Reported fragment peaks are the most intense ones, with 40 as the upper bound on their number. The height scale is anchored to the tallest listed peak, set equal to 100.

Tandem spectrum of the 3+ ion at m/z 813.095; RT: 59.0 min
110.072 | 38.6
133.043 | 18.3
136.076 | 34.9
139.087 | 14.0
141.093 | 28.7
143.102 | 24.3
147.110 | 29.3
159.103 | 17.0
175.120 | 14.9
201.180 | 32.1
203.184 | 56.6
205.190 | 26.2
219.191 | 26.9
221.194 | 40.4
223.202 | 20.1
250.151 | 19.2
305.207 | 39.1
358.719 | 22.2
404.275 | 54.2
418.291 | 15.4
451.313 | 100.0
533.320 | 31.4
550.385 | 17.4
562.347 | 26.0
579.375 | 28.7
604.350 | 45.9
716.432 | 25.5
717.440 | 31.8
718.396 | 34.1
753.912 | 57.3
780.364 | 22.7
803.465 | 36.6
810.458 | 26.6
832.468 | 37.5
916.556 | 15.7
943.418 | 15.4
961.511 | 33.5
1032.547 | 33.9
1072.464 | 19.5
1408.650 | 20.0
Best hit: (itraq8)-VEALDEAC(cam)TDLLSHQK(itraq8)
Posterior probability: 0.99
Modifications: an iTRAQ 8-plex tag on the N-terminus, carbamidomethylation on C8 and an iTRAQ 8-plex tag on K16
Molecular formula: C90[13C]14H173N27[15N]2O35S
Share of listed intensity explained: 45%
Ion assignments: H immonium at 110.072; C(cam) immonium at 133.043; y(3)^2 at 358.719; b(1) at 404.275; y(1) at 451.313; b(2) at 533.320; y(2)-17 at 562.347; y(2) at 579.375; y(3) at 716.432; b(4) at 717.440; y(4) at 803.465; b(5) at 832.468; y(5) at 916.556; b(6) at 961.511; b(7) at 1032.547; b(10) at 1408.650

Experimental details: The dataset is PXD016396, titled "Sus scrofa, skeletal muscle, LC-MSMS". The biological material was derived from Sus scrofa domesticus. Digestion: trypsin. The peptide ions were fragmented by HCD; the mass spectrometer was Orbitrap Fusion.